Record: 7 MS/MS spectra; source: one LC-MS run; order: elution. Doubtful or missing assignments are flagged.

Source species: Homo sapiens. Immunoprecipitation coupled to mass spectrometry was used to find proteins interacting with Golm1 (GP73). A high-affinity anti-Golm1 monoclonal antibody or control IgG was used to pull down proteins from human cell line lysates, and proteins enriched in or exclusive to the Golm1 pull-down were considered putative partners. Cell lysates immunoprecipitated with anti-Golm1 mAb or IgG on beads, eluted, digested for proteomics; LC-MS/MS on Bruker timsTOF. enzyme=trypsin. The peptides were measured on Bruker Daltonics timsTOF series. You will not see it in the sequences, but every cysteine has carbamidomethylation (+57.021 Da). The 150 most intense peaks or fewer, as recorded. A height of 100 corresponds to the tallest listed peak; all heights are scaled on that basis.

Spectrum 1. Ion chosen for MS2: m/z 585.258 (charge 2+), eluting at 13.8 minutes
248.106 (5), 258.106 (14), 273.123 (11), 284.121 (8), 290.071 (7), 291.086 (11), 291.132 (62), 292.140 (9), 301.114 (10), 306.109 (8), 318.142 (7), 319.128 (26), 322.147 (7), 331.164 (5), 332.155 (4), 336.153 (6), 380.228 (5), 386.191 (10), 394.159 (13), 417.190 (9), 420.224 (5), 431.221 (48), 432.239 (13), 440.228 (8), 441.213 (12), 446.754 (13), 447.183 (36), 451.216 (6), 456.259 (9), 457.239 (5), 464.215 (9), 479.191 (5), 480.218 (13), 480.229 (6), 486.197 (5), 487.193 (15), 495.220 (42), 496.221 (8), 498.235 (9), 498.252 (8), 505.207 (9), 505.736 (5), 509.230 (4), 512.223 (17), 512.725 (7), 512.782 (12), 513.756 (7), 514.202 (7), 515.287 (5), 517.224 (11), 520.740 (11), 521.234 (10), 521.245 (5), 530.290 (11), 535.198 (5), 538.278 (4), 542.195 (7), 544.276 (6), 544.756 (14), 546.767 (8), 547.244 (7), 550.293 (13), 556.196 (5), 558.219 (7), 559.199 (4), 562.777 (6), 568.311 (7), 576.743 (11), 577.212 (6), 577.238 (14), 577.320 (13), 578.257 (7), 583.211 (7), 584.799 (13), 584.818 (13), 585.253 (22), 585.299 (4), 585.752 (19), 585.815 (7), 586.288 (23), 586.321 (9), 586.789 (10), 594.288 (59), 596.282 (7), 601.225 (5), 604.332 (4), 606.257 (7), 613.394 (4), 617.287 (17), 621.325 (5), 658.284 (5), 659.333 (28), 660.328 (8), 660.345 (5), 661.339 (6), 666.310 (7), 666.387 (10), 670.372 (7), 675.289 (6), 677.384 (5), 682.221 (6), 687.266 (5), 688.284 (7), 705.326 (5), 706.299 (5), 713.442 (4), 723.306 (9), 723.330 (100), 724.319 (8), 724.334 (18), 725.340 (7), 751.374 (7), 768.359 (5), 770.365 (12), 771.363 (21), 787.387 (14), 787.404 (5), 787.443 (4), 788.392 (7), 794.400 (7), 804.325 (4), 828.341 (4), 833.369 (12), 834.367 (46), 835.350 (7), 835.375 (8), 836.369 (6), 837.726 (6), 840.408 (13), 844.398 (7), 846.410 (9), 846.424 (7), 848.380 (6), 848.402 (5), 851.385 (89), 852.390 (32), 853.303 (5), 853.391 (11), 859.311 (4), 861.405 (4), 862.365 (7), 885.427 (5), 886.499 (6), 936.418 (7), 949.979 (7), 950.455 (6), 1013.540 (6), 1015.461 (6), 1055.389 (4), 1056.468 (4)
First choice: (+26)-EYQEVM(ox)NSK
How sure: fairly confident
Share of listed intensity explained: 45%
Backbone bonds with an ion: 4 of 8
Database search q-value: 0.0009
Ions assigned:
495.220 y4
594.288 y5
723.330 y6
851.385 y7
319.128 b2
447.183 b3
675.289 b5
431.221 y4-CH4SO
530.290 y5-CH4SO
659.333 y6-CH4SO
705.326 y6-H2O
706.299 y6-NH3
787.387 y7-CH4SO
833.369 y7-H2O
834.367 y7-NH3
417.190 y7-H2O^2
950.455 y8-CH4SO
301.114 b2-H2O
558.219 b4-H2O
559.199 b4-NH3
804.325 b6-H2O
291.132 a2
576.743 precursor-NH3^2
585.253 precursor^2
496.221 y4 isotope
585.752 precursor^2 isotope
724.334 y6 isotope
725.340 y6 2nd isotope
788.392 y7-CH4SO isotope
835.375 y7-NH3 isotope
852.390 y7 isotope
853.391 y7 2nd isotope

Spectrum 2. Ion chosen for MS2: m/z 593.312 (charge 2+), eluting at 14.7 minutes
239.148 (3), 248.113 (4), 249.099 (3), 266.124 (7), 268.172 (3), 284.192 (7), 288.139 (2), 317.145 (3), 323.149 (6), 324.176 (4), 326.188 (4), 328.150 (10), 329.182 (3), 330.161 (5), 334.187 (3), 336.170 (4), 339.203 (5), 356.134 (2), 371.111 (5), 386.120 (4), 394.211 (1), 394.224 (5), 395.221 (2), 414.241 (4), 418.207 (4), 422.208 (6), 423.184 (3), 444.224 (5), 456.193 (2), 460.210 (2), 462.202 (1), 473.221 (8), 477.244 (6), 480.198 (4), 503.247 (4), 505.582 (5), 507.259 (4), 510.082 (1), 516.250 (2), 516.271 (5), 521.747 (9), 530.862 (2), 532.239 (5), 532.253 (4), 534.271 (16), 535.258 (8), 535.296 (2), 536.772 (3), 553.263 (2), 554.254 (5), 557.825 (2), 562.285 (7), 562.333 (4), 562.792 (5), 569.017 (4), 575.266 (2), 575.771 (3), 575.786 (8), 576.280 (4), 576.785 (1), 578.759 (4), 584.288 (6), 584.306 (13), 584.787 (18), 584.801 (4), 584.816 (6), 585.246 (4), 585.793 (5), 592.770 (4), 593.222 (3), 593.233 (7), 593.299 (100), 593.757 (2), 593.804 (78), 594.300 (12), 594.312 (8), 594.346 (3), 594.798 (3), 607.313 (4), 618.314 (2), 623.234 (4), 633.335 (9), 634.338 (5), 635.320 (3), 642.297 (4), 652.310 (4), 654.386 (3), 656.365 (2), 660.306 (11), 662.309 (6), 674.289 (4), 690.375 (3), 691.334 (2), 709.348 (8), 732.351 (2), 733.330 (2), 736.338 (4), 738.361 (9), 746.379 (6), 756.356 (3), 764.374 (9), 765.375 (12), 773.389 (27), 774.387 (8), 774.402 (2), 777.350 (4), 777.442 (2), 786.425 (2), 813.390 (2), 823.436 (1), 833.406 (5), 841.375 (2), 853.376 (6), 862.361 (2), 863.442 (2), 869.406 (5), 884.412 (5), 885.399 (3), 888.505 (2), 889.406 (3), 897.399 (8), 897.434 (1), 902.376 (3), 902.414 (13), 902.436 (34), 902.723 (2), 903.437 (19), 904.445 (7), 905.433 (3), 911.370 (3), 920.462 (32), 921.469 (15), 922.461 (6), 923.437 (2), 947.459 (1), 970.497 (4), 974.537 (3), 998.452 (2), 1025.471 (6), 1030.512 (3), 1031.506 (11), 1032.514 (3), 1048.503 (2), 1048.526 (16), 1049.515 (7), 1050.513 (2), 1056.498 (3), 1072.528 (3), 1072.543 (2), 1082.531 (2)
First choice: IK(ac)ELQNAGDR
How sure: leaning
Other candidates: (ac)-IKELQNAGDR (doubtful)
Protein: Plectin (PLEC, Q15149)
Protein positions: 809-818
Species: Homo sapiens
Ions assigned for the first candidate:
418.207 y4
532.253 y5
660.306 y6
773.389 y7
902.436 y8
1072.528 y9
536.772 y9^2
284.192 b2
654.386 b5
642.297 y6-H2O
756.356 y7-NH3
884.412 y8-H2O
885.399 y8-NH3
584.306 precursor-H2O^2
774.387 y7 isotope
903.437 y8 isotope
904.445 y8 2nd isotope

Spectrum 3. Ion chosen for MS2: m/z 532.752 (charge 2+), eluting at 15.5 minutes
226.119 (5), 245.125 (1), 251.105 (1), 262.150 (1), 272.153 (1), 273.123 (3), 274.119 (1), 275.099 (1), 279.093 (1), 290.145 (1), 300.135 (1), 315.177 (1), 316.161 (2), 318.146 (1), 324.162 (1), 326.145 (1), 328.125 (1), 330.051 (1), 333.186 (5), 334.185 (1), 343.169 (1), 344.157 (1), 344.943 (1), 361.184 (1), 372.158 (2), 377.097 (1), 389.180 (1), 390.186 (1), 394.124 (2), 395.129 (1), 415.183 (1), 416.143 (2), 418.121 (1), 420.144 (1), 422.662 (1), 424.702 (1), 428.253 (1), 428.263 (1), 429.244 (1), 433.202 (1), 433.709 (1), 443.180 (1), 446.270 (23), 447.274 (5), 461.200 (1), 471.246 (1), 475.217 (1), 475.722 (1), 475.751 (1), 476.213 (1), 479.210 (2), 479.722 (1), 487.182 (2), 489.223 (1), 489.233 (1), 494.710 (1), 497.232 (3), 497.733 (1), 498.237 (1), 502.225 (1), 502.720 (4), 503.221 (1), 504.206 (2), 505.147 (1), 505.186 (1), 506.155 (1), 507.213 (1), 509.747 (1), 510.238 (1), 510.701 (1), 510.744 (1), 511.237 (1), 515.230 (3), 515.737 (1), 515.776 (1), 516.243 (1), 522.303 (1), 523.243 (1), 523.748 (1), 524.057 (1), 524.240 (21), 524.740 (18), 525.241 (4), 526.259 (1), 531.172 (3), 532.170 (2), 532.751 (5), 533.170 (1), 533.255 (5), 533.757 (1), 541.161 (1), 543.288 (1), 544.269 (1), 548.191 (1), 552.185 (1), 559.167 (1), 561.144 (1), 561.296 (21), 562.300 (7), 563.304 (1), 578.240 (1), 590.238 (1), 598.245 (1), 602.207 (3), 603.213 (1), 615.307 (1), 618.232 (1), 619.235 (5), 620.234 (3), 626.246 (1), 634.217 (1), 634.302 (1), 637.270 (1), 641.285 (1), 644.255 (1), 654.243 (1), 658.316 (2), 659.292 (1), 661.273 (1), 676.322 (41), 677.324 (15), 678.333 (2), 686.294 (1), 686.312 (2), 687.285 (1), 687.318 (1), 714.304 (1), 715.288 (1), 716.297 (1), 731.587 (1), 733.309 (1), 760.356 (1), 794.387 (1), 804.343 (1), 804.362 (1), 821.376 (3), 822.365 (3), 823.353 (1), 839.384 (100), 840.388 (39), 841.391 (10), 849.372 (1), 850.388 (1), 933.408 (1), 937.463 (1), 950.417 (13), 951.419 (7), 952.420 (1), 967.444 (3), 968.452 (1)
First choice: (+26)-AQYDDIASR
How sure: leaning
Ions assigned:
262.150 y2
333.186 y3
446.270 y4
561.296 y5
676.322 y6
839.384 y7
967.444 y8
226.119 b2
389.180 b3
504.206 b4
619.235 b5
245.125 y2-NH3
315.177 y3-H2O
316.161 y3-NH3
428.263 y4-H2O
429.244 y4-NH3
543.288 y5-H2O
544.269 y5-NH3
658.316 y6-H2O
659.292 y6-NH3
821.376 y7-H2O
822.365 y7-NH3
950.417 y8-NH3
475.217 y8-H2O^2
372.158 b3-NH3
487.182 b4-NH3
602.207 b5-NH3
714.304 b6-H2O
715.288 b6-NH3
361.184 a3
476.213 a4
523.748 precursor-H2O^2
524.240 precursor-NH3^2
532.751 precursor^2
394.124 YDD internal
415.183 DDIA internal
395.129 YDD internal isotope
447.274 y4 isotope
475.722 y8-H2O^2 isotope
524.740 precursor-NH3^2 isotope
525.241 precursor-NH3^2 2nd isotope
533.255 precursor^2 isotope
533.757 precursor^2 2nd isotope
562.300 y5 isotope
563.304 y5 2nd isotope
603.213 b5-NH3 isotope
620.234 b5 isotope
677.324 y6 isotope
678.333 y6 2nd isotope
716.297 b6-NH3 isotope
840.388 y7 isotope
841.391 y7 2nd isotope
951.419 y8-NH3 isotope
952.420 y8-NH3 2nd isotope
968.452 y8 isotope

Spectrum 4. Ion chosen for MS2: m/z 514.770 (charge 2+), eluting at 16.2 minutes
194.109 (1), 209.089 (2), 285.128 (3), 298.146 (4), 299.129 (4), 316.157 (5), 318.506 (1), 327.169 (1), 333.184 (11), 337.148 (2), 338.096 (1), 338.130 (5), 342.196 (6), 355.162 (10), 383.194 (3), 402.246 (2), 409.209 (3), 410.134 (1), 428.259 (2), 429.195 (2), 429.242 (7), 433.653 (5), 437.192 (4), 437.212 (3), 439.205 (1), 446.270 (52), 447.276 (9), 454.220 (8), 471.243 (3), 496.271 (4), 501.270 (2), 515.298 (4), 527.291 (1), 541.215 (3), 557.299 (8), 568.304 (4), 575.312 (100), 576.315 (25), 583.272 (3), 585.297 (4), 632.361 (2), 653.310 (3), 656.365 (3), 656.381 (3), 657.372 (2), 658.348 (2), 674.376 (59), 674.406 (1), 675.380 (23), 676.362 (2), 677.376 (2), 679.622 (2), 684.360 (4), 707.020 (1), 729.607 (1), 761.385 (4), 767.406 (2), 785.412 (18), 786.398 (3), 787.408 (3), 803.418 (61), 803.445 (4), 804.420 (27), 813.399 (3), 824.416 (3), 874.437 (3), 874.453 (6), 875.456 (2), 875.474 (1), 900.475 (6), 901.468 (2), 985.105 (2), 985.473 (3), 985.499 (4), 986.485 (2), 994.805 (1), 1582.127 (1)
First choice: (+26)-QAEVELASR
How sure: leaning
Ions assigned:
333.184 y3
446.270 y4
575.312 y5
674.376 y6
803.418 y7
874.453 y8
355.162 b3
454.220 b4
583.272 b5
767.406 b7
316.157 y3-NH3
428.259 y4-H2O
429.242 y4-NH3
557.299 y5-H2O
656.365 y6-H2O
785.412 y7-H2O
786.398 y7-NH3
209.089 b2-NH3
337.148 b3-H2O
338.130 b3-NH3
437.212 b4-NH3
327.169 a3
429.195 AEVE internal
471.243 EVEL internal
447.276 y4 isotope
576.315 y5 isotope
657.372 y6-H2O isotope
675.380 y6 isotope
804.420 y7 isotope
875.456 y8 isotope

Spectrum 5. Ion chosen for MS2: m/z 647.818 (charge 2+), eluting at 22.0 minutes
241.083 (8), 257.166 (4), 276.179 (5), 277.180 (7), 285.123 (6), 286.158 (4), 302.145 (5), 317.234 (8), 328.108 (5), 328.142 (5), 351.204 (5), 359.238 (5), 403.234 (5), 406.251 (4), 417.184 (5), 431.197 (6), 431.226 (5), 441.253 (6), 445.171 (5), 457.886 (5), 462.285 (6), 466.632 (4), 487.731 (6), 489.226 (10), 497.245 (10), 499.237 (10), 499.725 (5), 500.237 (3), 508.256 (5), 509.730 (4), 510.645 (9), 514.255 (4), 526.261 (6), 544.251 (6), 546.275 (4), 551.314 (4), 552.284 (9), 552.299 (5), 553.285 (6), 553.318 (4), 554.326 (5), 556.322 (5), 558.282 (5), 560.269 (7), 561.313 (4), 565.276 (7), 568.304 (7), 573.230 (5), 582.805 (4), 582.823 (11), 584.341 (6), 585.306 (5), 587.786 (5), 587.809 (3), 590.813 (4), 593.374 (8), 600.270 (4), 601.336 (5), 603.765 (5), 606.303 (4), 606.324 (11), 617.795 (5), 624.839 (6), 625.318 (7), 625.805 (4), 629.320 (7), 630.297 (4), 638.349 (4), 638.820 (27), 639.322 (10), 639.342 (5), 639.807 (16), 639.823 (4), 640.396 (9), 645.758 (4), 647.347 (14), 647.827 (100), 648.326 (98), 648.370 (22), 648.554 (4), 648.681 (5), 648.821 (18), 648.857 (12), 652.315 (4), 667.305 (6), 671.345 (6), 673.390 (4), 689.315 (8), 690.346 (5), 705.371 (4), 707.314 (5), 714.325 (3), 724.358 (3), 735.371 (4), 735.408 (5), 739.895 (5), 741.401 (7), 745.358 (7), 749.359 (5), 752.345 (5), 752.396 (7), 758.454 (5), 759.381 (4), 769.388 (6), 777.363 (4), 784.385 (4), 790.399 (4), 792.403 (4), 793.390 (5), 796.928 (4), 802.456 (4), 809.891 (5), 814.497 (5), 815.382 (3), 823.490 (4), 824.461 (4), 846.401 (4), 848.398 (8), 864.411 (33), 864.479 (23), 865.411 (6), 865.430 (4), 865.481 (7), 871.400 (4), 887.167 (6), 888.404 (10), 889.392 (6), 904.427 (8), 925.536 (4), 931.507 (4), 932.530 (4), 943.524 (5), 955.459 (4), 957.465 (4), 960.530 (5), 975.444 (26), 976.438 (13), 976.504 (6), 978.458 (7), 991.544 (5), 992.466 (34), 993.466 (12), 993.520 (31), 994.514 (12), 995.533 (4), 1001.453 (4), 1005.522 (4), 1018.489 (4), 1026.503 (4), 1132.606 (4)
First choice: (ac)-FLQEEAEKMK
How sure: fairly confident
Molecular formula: C57H91N13O19S
Share of listed intensity explained: 18%
Backbone bonds with an ion: 5 of 9
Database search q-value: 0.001
Protein: Plectin (PLEC, Q15149)
Protein positions: 2402-2411
Species: Homo sapiens
Ions assigned:
406.251 y3
606.324 y5
735.371 y6
864.411 y7
992.466 y8
431.226 b3
560.269 b4
689.315 b5
889.392 b7
846.401 y7-H2O
975.444 y8-NH3
487.731 y8-H2O^2
403.234 a3
638.820 precursor-H2O^2
639.322 precursor-H2O^2 isotope
639.823 precursor-H2O^2 2nd isotope
865.411 y7 isotope
993.466 y8 isotope

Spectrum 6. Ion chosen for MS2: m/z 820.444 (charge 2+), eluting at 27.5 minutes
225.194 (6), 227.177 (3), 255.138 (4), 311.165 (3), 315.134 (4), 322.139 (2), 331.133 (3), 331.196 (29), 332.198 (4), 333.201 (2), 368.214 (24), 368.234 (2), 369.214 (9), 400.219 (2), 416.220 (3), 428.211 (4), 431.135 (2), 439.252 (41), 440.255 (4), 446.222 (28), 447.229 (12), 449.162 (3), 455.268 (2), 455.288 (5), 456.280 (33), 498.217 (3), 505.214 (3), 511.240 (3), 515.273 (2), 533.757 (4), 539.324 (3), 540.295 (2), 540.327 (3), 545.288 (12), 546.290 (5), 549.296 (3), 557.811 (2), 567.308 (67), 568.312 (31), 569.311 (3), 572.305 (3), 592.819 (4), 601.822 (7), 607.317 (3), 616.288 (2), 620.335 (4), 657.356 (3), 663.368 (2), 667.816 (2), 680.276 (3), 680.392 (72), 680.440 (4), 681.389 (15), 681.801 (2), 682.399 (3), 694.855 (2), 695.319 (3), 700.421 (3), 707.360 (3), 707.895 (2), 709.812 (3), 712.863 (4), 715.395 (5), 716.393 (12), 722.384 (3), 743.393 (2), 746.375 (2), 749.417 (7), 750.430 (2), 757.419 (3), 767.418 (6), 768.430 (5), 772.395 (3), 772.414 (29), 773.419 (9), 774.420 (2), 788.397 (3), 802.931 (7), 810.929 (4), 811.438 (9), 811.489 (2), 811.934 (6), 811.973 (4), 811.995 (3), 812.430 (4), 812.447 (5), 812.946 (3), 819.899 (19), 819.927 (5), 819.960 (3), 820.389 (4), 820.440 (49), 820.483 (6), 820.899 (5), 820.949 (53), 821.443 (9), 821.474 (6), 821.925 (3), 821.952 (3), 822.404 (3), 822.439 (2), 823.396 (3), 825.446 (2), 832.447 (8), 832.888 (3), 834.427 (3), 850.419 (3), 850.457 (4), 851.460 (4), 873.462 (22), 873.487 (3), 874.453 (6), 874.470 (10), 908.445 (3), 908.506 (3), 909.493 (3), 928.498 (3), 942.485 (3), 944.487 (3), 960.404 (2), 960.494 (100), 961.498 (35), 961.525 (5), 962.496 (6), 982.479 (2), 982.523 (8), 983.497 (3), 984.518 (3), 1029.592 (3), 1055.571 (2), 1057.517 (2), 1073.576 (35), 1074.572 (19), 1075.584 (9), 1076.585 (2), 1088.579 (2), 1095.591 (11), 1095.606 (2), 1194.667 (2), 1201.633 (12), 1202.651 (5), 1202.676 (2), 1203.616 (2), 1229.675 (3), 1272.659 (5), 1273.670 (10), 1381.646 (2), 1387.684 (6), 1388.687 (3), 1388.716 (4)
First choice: (+26)-LLDAQLSTGGIVDPSK
How sure: fairly confident
Share of listed intensity explained: 69%
Backbone bonds with an ion: 12 of 15
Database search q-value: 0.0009
Protein: Plectin (PLEC, Q15149)
Protein positions: 3270-3285
Species: Homo sapiens
Ions assigned:
331.196 y3
446.222 y4
545.288 y5
715.395 y7
772.414 y8
873.462 y9
960.494 y10
1073.576 y11
1201.633 y12
1272.659 y13
1387.684 y14
368.214 b3
439.252 b4
567.308 b5
680.392 b6
767.418 b7
982.523 b10
1095.606 b11
1194.667 b12
428.211 y4-H2O
942.485 y10-H2O
1055.571 y11-H2O
549.296 b5-H2O
663.368 b6-NH3
749.417 b7-H2O
850.457 b8-H2O
1388.716 b14-H2O
225.194 a2
811.438 precursor-H2O^2
820.440 precursor^2
400.219 AQLS internal
332.198 y3 isotope
440.255 b4 isotope
447.229 y4 isotope
546.290 y5 isotope
568.312 b5 isotope
569.311 b5 2nd isotope
681.389 b6 isotope
682.399 b6 2nd isotope
773.419 y8 isotope
774.420 y8 2nd isotope
811.934 precursor-H2O^2 isotope
812.430 precursor-H2O^2 2nd isotope
820.949 precursor^2 isotope
821.443 precursor^2 2nd isotope
821.952 precursor^2 3rd isotope
851.460 b8-H2O isotope
874.470 y9 isotope
961.498 y10 isotope
962.496 y10 2nd isotope
1074.572 y11 isotope
1075.584 y11 2nd isotope
1076.585 y11 3rd isotope
1388.687 y14 isotope

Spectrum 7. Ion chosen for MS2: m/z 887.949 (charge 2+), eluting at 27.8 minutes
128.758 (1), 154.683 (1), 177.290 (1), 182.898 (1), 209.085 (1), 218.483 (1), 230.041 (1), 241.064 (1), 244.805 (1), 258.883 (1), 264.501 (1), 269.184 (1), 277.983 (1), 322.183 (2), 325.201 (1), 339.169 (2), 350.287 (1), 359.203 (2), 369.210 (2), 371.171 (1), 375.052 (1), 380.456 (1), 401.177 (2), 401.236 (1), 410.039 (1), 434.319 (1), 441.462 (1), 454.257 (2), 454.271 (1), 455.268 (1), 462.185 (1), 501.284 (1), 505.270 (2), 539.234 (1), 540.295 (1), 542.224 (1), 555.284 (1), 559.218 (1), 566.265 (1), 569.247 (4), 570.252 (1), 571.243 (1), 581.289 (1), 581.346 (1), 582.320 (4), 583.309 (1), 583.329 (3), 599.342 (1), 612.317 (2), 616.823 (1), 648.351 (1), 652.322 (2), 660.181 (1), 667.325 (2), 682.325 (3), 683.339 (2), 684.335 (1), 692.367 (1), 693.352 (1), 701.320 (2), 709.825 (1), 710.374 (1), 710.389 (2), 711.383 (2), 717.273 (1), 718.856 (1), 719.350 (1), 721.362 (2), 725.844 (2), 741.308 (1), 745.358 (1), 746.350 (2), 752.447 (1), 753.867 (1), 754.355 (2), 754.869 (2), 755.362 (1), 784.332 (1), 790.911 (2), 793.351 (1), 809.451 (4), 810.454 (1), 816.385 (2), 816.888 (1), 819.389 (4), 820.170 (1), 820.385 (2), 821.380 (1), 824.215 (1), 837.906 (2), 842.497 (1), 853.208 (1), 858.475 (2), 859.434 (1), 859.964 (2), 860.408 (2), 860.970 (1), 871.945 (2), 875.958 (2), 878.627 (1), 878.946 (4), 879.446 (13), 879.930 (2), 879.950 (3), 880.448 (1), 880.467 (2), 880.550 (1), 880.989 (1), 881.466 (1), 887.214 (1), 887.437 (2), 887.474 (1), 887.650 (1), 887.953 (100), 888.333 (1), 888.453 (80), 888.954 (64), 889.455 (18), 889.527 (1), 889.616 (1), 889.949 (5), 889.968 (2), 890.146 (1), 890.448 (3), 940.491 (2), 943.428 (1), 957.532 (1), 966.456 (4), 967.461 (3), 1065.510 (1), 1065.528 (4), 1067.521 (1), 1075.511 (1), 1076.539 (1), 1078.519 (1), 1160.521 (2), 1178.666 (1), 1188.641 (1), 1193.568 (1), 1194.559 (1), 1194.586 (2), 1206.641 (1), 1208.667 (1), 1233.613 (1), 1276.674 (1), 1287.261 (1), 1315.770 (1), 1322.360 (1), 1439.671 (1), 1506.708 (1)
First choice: (ac)-LLANQQVFHISCFR
How sure: fairly confident
Molecular formula: C80H123N23O21S
Share of listed intensity explained: 73%
Backbone bonds with an ion: 9 of 13
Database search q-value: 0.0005
Protein: LIM domain and actin-binding protein 1 (LIMA1, Q9UHB6)
Protein positions: 403-416
Species: Homo sapiens
Ions assigned:
322.183 y2
569.247 y4
682.325 y5
819.389 y6
966.456 y7
1065.528 y8
1193.568 y9
1506.708 y12
753.867 y12^2
269.184 b2
454.271 b4
582.320 b5
710.389 b6
809.451 b7
1206.641 b10
652.322 y10-H2O^2
709.825 y11-NH3^2
745.358 y12-NH3^2
692.367 b6-H2O
693.352 b6-NH3
1076.539 b9-NH3
1188.641 b10-H2O
1276.674 b11-NH3
718.856 b12-NH3^2
1178.666 a10
878.946 precursor-H2O^2
879.446 precursor-NH3^2
887.953 precursor^2
570.252 y4 isotope
810.454 b7 isotope
820.385 y6 isotope
879.950 precursor-NH3^2 isotope
880.448 precursor-NH3^2 2nd isotope
888.453 precursor^2 isotope
888.954 precursor^2 2nd isotope
889.455 precursor^2 3rd isotope
967.461 y7 isotope